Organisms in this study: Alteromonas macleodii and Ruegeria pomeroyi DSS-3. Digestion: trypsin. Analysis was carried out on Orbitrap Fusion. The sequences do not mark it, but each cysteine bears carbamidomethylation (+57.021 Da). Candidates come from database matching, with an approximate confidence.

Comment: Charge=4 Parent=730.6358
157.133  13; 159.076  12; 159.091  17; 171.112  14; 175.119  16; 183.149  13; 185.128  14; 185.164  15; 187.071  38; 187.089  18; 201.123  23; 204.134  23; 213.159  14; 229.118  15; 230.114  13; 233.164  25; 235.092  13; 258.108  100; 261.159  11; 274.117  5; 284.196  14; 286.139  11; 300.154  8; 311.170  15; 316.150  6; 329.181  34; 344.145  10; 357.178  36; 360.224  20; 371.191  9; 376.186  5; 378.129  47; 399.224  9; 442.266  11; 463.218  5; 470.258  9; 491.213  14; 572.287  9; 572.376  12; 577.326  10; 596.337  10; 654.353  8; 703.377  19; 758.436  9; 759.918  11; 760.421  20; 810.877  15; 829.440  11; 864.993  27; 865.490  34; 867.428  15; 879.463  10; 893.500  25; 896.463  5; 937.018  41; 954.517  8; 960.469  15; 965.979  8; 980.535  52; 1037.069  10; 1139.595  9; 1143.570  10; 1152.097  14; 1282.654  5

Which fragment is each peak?
157.133: internal LA-28
159.076: a2
171.112: internal AV
185.128: internal LA
185.164: internal VL-28
187.071: b2
201.123: internal LS
204.134: y2
213.159: internal VL
229.118: internal DL
230.114: a3
233.164: internal LF-28
258.108: b3
261.159: internal LF
284.196: internal AVL
286.139: internal DAV
300.154: internal ADL
316.150: internal DLS
329.181: a4
344.145: internal DDL
357.178: b4
360.224: y4
376.186: internal LFD
378.129: internal FDD
399.224: internal DAVL
442.266: y5-17
470.258: b5
491.213: internal LFDD
572.376: y6
703.377: y14^2
758.436: y8
759.918: y15^2
760.421: y15^2 M+1
864.993: y17^2
865.490: y17^2 M+1
893.500: y18^2
937.018: y19^2
960.469: b9
980.535: y20^2
1037.069: y21^2
1143.570: y23-17^2
1152.097: y23^2

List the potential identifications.
ADAVLFDDLSSGPILAHARPDADLVGVGK
Match confidence: 99%

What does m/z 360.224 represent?
What appears at m/z 360.224 is y4, namely the last 4 residues (GVGK), charge 1+.

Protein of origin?
uroporphyrinogen-III C-methyltransferase (cobA-2, Q5LPH5, Ruegeria pomeroyi), residues 29 to 57.